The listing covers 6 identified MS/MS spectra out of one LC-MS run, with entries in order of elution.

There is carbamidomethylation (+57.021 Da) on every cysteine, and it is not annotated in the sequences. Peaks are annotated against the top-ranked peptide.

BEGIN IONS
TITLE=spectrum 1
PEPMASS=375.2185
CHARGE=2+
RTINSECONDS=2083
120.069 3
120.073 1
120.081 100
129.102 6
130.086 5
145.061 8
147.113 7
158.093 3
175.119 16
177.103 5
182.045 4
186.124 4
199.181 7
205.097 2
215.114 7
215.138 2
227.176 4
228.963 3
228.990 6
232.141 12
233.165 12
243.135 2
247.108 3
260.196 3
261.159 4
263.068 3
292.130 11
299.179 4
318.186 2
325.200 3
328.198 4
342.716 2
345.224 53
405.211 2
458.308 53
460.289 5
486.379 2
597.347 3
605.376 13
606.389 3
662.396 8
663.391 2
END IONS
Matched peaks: 175.119 (y1 +R) | 232.141 (y2 +G) | 345.224 (y3 +I) | 458.308 (y4 +I) | 605.376 (y5 +F) | 662.396 (y6 +G) | 145.061 (b2 +SG) | 292.130 (b3 +F) | 405.211 (b4 +I) | 158.093 (y1-NH3) | 215.114 (y2-NH3) | 328.198 (y3-NH3) | 177.103 (int(GF-CO)) | 199.181 (int(II-CO)) | 205.097 (int(GF)) | 227.176 (int(II)) | 233.165 (int(FI-CO)) | 261.159 (int(FI)) | 120.081 (imm. F)
Proposed peptide: SGFIIGR
How sure: 99%
Other contenders: none
Calculated monoisotopic mass: 748.4232 Da; Matched intensity: 81%; Precursor neutral mass: 748.422 Da; Order not shown by the fragments: none

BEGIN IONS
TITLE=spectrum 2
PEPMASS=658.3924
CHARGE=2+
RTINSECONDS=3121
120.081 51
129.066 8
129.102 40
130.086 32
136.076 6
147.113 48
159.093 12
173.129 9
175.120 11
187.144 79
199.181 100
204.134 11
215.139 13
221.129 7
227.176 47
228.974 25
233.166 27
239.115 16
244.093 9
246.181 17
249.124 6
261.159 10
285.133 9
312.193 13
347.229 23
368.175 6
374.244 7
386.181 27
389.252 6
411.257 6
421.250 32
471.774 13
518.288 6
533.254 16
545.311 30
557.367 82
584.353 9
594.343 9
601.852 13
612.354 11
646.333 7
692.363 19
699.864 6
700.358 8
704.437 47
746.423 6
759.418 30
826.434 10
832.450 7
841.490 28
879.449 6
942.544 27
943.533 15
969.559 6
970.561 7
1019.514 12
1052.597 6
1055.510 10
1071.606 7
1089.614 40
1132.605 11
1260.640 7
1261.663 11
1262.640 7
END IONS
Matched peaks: 147.113 (y1 +K) | 246.181 (y2 +V) | 347.229 (y3 +T) | 557.367 (y5 +PI) | 704.437 (y6 +F) | 841.490 (y7 +H) | 421.250 (y7(2+)) | 942.544 (y8 +T) | 471.774 (y8(2+)) | 1089.614 (y9 +F) | 545.311 (y9(2+)) | 601.852 (y10(2+) +I) | 227.176 (b2 +II) | 374.244 (b3 +F) | 612.354 (b5 +TH) | 759.418 (b6 +F) | 969.559 (b8 +PI) | 129.102 (y1-H2O) | 130.086 (y1-NH3) | 1071.606 (y9-H2O) | 594.343 (b5-H2O) | 1052.597 (b9-H2O) | 199.181 (a2) | 584.353 (a5) | 187.144 (int(IT-CO)) | 215.139 (int(IT)) | 221.129 (int(FT-CO)) | 233.166 (int(IF-CO)) | 239.115 (int(TH)) | 249.124 (int(FT)) | 261.159 (int(IF)) | 285.133 (int(HF)) | 312.193 (int(PIT)) | 368.175 (int(FTH-H2O)) | 386.181 (int(FTH)) | 533.254 (int(FTHF)) | 120.081 (imm. F) | 970.561 (b8 M+1)
Proposed peptide: IIFTHFPITVK
How sure: 99%
Other contenders: none
Calculated monoisotopic mass: 1314.7700 Da; Matched intensity: 80%; Precursor neutral mass: 1314.770 Da; Order not shown by the fragments: P7-I8

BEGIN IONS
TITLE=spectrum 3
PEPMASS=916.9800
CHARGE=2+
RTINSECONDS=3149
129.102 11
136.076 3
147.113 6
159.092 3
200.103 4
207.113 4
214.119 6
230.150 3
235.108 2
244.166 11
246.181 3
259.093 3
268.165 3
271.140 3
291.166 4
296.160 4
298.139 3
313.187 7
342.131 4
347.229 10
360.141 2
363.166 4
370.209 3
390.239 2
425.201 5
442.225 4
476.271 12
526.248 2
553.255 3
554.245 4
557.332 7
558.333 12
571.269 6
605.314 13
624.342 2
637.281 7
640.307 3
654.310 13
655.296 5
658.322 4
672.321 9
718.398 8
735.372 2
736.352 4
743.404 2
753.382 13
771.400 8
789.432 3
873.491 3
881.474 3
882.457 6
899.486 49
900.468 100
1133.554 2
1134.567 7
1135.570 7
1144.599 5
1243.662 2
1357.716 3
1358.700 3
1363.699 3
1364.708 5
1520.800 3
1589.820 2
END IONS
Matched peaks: 147.113 (y1 +K) | 291.166 (y3 +GS) | 390.239 (y4 +V) | 1144.599 (y11) | 1243.662 (y12 +V) | 1357.716 (y13 +N) | 235.108 (b2 +SF) | 363.166 (b3 +Q) | 129.102 (y1-H2O) | 207.113 (a2)
Proposed peptide: SFQLNVDQGQVNLVGSK
How sure: 90%
Other contenders: none
Calculated monoisotopic mass: 1831.9428 Da; Matched intensity: 9%; Precursor neutral mass: 1831.945 Da; Order not shown by the fragments: S1-F2, D7-L13, G15-S16

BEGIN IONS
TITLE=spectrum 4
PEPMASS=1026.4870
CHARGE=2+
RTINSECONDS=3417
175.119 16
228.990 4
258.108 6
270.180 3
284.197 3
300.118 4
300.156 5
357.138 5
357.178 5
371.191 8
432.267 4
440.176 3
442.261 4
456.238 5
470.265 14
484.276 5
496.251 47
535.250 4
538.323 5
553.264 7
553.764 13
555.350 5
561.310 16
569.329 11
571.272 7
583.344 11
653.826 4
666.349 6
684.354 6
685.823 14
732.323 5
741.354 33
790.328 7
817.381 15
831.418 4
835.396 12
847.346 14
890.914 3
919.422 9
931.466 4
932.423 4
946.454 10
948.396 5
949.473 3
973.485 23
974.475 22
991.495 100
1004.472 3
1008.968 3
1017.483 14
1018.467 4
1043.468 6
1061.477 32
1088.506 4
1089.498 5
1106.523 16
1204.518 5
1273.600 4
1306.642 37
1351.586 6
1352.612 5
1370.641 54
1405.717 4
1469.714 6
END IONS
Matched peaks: 175.119 (y1 +R) | 432.267 (y3 +TR) | 561.310 (y4 +E) | 991.495 (y8) | 1106.523 (y9 +D) | 553.764 (y9(2+)) | 741.354 (y12(2+) +LFD) | 890.914 (y15(2+) +PSD) | 919.422 (y16(2+) +G) | 571.272 (b6) | 684.354 (b7 +L) | 831.418 (b8 +F) | 946.454 (b9 +D) | 1061.477 (b10 +D) | 973.485 (y8-H2O) | 974.475 (y8-NH3) | 1088.506 (y9-H2O) | 1089.498 (y9-NH3) | 1204.518 (y10-NH3) | 1351.586 (y11-NH3) | 553.264 (b6-H2O) | 666.349 (b7-H2O) | 1043.468 (b10-H2O) | 1017.483 (precursor-H2O(2+)) | 300.118 (int(PSD)) | 357.138 (int(GPSD))
Proposed peptide: LTGPSDLFDDPAFDETRR
How sure: 99%
Other contenders: none
Calculated monoisotopic mass: 2050.9596 Da; Matched intensity: 51%; Precursor neutral mass: 2050.959 Da; Order not shown by the fragments: L1-T2, P4-D6, P11-D14, T16-R17
Probable co-eluting peptide: ILGEAVVPPNYSGNFM[Oxidation]TVK (2+, m/z 1026.53): 284.197 (b3) | 484.276 (b5) | 583.344 (b6) | 1370.641 (y12) | 1469.714 (y13)

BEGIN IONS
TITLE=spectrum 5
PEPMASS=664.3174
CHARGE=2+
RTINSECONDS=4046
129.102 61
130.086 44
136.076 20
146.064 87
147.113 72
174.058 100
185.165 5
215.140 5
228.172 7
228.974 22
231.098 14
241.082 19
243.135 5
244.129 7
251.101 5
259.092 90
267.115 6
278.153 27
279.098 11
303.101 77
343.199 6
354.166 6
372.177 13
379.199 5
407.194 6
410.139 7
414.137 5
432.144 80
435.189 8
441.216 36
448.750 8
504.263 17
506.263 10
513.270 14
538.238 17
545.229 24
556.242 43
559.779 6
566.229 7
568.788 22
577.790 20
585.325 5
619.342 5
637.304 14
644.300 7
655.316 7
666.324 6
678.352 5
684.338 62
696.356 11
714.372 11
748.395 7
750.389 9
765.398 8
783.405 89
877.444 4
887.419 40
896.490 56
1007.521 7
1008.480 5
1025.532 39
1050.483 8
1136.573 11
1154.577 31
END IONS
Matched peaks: 147.113 (y1 +K) | 278.153 (y2 +M) | 441.216 (y3 +Y) | 556.242 (y4 +D) | 684.338 (y5 +K) | 783.405 (y6 +V) | 896.490 (y7 +I) | 448.750 (y7(2+)) | 1025.532 (y8 +E) | 513.270 (y8(2+)) | 1154.577 (y9 +E) | 577.790 (y9(2+)) | 174.058 (b1 +[Acetyl]-M) | 303.101 (b2 +E) | 432.144 (b3 +E) | 545.229 (b4 +I) | 644.300 (b5 +V) | 887.419 (b7 +KD) | 1050.483 (b8 +Y) | 129.102 (y1-H2O) | 130.086 (y1-NH3) | 538.238 (y4-H2O) | 666.324 (y5-H2O) | 765.398 (y6-H2O) | 1007.521 (y8-H2O) | 504.263 (y8-H2O(2+)) | 1136.573 (y9-H2O) | 568.788 (y9-H2O(2+)) | 414.137 (b3-H2O) | 146.064 (a1) | 655.316 (precursor-H2O(2+)) | 215.140 (int(EI-CO)) | 228.172 (int(VK)) | 231.098 (int(EE-CO)) | 241.082 (int(EE-H2O)) | 243.135 (int(EI)) | 244.129 (int(KD)) | 251.101 (int(DY-CO)) | 259.092 (int(EE)) | 279.098 (int(DY)) | 343.199 (int(VKD)) | 354.166 (int(EEI-H2O)) | 372.177 (int(EEI)) | 407.194 (int(KDY)) | 410.139 (int(DYM)) | 506.263 (int(VKDY)) | 136.076 (imm. Y)
Proposed peptide: [Acetyl]-MEEIVKDYMK
How sure: 99%
Other contenders: none
Calculated monoisotopic mass: 1326.6200 Da; Matched intensity: 91%; Precursor neutral mass: 1326.620 Da; Order not shown by the fragments: none

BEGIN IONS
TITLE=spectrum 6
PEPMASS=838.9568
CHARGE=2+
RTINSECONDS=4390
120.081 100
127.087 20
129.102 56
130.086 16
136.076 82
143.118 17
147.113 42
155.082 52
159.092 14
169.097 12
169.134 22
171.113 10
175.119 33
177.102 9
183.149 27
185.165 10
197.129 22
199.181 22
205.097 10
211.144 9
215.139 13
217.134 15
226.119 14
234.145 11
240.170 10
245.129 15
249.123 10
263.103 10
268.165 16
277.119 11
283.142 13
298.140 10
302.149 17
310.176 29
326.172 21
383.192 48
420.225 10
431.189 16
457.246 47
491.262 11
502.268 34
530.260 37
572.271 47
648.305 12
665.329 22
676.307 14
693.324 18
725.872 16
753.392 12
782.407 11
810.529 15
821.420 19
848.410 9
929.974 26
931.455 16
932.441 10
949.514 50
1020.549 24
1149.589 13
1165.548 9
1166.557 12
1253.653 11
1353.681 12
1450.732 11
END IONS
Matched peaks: 147.113 (y1 +K) | 234.145 (y2 +S) | 420.225 (y3 +W) | 491.262 (y4 +A) | 753.392 (y6 +YV) | 949.514 (y8 +PV) | 1020.549 (y9 +A) | 1149.589 (y10 +E) | 1353.681 (y12 +GF) | 1450.732 (y13 +P) | 725.872 (y13(2+)) | 782.407 (y14(2+) +I) | 129.102 (y1-H2O) | 130.086 (y1-NH3) | 502.268 (y9-NH3(2+)) | 199.181 (a2) | 268.165 (int(IPG)) | 298.140 (int(EAP)) | 302.149 (int(PGF)) | 431.189 (int(PGFE)) | 120.081 (imm. F) | 136.076 (imm. Y) | 159.092 (imm. W)
Proposed peptide: LIPGFEAPVYVAWSK
How sure: 99%
Other contenders: none
Calculated monoisotopic mass: 1675.8974 Da; Matched intensity: 43%; Precursor neutral mass: 1675.899 Da; Order not shown by the fragments: G4-F5, P8-V9, Y10-V11

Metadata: Sample details: organism: Metallosphaera javensis; material: whole cells; treatment: none (host monoculture). The digesting enzyme was trypsin. The mass spectrometer used was Orbitrap Exploris 480, with HCD as the fragmentation method.